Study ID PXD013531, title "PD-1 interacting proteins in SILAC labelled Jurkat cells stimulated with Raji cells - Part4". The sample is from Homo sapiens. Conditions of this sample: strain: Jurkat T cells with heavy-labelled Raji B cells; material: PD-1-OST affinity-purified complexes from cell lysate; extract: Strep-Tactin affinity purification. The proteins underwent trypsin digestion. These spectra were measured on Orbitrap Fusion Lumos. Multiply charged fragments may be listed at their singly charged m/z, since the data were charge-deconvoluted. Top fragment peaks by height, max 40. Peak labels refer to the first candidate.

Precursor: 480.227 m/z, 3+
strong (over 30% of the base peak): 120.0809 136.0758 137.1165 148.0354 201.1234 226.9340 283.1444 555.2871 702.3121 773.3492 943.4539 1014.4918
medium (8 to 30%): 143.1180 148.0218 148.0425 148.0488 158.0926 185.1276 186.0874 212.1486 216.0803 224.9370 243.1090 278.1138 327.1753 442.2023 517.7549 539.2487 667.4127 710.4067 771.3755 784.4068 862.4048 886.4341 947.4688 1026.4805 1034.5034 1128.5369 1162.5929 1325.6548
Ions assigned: y4 = 539.2487, y5 +Y = 702.3121, y6 +A = 773.3492, y7 +L = 886.4341, y8 +G = 943.4539, y9 +A = 1014.4918, y10 +N = 1128.5369, y1-H2O = 137.1165, a2 = 283.1444, int NA-CO = 158.0926, int LA = 185.1276, int NA = 186.0874, int NAG = 243.1090, int YN = 278.1138, imm. F = 120.0809, imm. Y = 136.0758
Possible peptides:
* FYNAGLAYC(+57.02)HSK(+8.01) (confidence 0.99)
Modified residues: carbamidomethylation on C9 and a heavy SILAC label on K12; Share of listed intensity explained: 58%; Bonds covered: 7 of 11; Source protein: Retinol dehydrogenase 11 (RDH11, Q8TC12); Protein positions: 195-206; Precursor neutral mass: 1437.659 Da; Order taken from the database: F1-Y2, C9-K12